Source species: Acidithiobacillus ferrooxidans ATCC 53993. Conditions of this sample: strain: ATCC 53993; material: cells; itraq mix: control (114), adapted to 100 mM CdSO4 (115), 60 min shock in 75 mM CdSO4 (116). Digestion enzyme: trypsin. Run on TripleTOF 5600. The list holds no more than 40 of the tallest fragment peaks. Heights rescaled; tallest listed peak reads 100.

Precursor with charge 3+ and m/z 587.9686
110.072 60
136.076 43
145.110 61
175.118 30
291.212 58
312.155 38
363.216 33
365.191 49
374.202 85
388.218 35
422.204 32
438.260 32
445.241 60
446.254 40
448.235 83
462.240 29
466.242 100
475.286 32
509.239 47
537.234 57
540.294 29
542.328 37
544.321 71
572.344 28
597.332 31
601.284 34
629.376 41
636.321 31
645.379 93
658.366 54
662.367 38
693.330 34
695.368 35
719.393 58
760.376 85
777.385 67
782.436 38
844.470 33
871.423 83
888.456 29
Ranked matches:
1) (+144.10)-GYTPVDPQDTVAQAR	0.99
Monoisotopic mass: 1760.8815 Da
Precursor mass error: +1.4 ppm
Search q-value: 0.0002
Protein: hydroxymethylpyrimidine kinase (DN052_12720, A0A2W1K167)
Precursor neutral mass: 1760.884 Da
Peak assignments: 175.12 (y1), 544.32 (y5), 645.38 (y6), 888.46 (y8), 365.19 (b2), 466.24 (b3), 662.37 (b5), 777.39 (b6), 871.42 (y8-NH3), 448.24 (b3-H2O), 312.16 (int(PVD)), 136.08 (immonium Y), 145.11 (tag ion)